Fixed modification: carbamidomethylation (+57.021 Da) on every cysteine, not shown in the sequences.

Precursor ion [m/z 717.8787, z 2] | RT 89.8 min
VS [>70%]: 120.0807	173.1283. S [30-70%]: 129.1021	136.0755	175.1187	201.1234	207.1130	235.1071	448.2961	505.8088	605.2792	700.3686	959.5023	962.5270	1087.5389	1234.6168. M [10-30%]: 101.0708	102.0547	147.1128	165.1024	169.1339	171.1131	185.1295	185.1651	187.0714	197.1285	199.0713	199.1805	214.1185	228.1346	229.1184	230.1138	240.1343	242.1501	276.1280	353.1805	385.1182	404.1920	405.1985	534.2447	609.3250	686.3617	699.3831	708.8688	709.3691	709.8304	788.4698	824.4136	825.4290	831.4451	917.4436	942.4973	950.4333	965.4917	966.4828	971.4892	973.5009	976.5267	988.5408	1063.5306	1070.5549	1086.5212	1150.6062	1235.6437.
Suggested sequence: SIFQQLLAEEKE
Match probability: 99%
Modifications: none
Molecular formula: C64H103N15O22
Calculated monoisotopic mass: 1433.7402 Da
Precursor error: +1.8 ppm
Share of listed intensity explained: 34%
Backbone bonds with an ion: 6 of 11
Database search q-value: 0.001
Residues whose order the peaks leave open: S1-I2, F3-Q4, E10-E12
Peak identities:
| m/z | ion |
|---|---|
| 173.1283 | a(2) |
| 120.0807 | Imm-F |
| 201.1234 | b(2) |
| 1234.6168 | y(10) |
| 959.5023 | y(8) |
| 700.3686 | b(6)-NH3 |
| 605.2792 | y(5) |
| 101.0708 | Imm-Q |
| 831.4451 | y(7) |
| 102.0547 | Imm-E |
| 709.3691 | p-NH3(2+) |
| 708.8688 | p-H2O(2+) |
| 405.1985 | y(3) |
| 534.2447 | y(4) |
| 699.3831 | b(6)-H2O |
| 404.1920 | int(FQQ) |

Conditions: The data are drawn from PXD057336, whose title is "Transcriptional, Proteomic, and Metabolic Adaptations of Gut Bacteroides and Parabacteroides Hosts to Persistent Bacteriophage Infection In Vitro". The protease used was trypsin. Run on Orbitrap Exploris 480, fragmented with HCD.